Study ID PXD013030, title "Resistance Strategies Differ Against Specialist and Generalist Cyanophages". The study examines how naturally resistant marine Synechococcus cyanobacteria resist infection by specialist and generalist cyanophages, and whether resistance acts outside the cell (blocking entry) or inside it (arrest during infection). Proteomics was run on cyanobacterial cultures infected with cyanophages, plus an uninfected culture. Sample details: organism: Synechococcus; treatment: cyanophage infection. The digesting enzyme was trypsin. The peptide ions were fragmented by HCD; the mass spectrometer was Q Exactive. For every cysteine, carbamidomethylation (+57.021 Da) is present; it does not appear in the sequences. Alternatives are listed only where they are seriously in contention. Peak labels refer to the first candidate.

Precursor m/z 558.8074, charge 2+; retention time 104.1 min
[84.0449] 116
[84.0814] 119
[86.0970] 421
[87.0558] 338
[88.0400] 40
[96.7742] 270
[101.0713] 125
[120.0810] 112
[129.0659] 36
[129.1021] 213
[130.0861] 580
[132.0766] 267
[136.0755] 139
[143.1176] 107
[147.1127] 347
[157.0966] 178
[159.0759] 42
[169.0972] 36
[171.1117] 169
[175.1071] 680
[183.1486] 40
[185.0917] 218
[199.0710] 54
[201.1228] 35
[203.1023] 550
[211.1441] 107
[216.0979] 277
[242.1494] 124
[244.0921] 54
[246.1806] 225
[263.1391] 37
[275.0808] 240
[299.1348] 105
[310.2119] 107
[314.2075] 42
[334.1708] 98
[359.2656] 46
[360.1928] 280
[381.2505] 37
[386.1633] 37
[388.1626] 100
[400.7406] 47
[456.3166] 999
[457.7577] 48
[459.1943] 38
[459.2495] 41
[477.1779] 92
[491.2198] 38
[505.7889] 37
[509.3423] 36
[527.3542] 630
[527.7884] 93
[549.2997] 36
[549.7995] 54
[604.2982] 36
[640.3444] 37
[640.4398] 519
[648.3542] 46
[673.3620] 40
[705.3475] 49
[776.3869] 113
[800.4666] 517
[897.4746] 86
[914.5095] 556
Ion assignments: 84.0814 -> immonium K-NH3 | 86.0970 -> immonium L/I | 87.0558 -> immonium N | 129.1021 -> y1-H2O | 130.0861 -> y1-NH3 | 147.1127 -> y1 | 169.0972 -> int. AP | 175.1071 -> a2 | 183.1486 -> int. PI-CO | 185.0917 -> b2-H2O | 203.1023 -> b2 | 211.1441 -> int. PI | 216.0979 -> int. TN | 246.1806 -> y2 | 275.0808 -> int. NC | 299.1348 -> b3-H2O | 310.2119 -> int. PIV | 359.2656 -> y3 | 381.2505 -> int. APIV | 388.1626 -> int. NCL | 400.7406 -> y7++ | 456.3166 -> y4 | 457.7577 -> y8++ | 477.1779 -> b4 | 527.3542 -> y5 | 549.7995 -> prec-H2O++ | 640.4398 -> y6 | 800.4666 -> y7 | 897.4746 -> y8-NH3 | 914.5095 -> y8
Plausible peptides:
1. TTNCLAPIVK | 0.99
Formula: C48H85N13O15S
Calculated monoisotopic mass: 1115.6009 Da
Matched intensity: 74%
Bond coverage: 8 of 9
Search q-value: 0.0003
Specificity: one end was not made by the enzyme